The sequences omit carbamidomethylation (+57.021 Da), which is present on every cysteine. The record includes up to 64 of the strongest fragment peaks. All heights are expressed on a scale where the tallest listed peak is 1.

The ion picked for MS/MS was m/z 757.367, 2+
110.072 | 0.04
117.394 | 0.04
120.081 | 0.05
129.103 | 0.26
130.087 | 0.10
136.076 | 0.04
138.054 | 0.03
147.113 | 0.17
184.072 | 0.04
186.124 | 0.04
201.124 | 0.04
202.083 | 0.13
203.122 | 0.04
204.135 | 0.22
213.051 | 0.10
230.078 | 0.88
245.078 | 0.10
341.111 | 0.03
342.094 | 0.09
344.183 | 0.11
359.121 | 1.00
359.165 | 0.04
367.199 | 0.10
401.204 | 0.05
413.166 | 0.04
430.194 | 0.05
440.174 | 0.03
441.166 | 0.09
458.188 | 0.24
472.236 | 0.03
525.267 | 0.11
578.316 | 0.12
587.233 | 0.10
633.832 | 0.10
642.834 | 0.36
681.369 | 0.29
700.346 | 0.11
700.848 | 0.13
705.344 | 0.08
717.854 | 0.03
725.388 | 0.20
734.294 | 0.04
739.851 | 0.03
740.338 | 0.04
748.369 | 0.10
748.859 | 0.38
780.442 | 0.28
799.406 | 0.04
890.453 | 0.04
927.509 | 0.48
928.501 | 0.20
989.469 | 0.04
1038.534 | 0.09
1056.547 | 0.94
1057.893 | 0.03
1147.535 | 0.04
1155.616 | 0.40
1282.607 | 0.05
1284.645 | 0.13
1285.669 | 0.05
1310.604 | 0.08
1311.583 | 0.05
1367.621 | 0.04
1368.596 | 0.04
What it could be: {"NDEVEFVRTGYGK": 0.99}
Modified residues: none | Molecular formula: C66H100N18O23 | Theoretical neutral mass: 1512.7209 Da | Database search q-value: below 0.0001 | Source protein: Uricase (Uox, P25688) | Protein positions: 11-23 | Organism: Mus musculus | Order not shown by the fragments: T9-G10
Fragment ions: imm F 120.081, y1-H2O+ 129.103, y1-NH3+ 130.087, imm Y 136.076, y1+ 147.113, y2-H2O+ 186.124, a2+ 202.083, y2+ 204.135, b2-NH3+ 213.051, b2+ 230.078, int DE 245.078, b3-H2O+ 341.111, b3-NH3+ 342.094, b3+ 359.121, y3+ 367.199, a4+ 430.194, b4-H2O+ 440.174, b4-NH3+ 441.166, b4+ 458.188, y5+ 525.267, y10++ 578.316, b5+ 587.233, y11-H2O++ 633.832, y11++ 642.834, y6+ 681.369, y12++ 700.346, y12++ isotope 700.848, b6+ 734.294, precursor-H2O++ 748.369, precursor-NH3++ 748.859, y7+ 780.442, y8+ 927.509, b8+ 989.469, y9-H2O+ 1038.534, y9+ 1056.547, b10+ 1147.535, y10+ 1155.616, a11+ 1282.607, b11+ 1310.604, b12+ 1367.621

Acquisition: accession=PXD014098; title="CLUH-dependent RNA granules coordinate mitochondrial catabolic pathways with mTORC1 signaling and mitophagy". Sample from Mus musculus. Sample conditions: material: primary hepatocytes; genotype: liver-specific Cluh knockout. The proteins had been digested by trypsin. Instrument and fragmentation method: Q Exactive, HCD.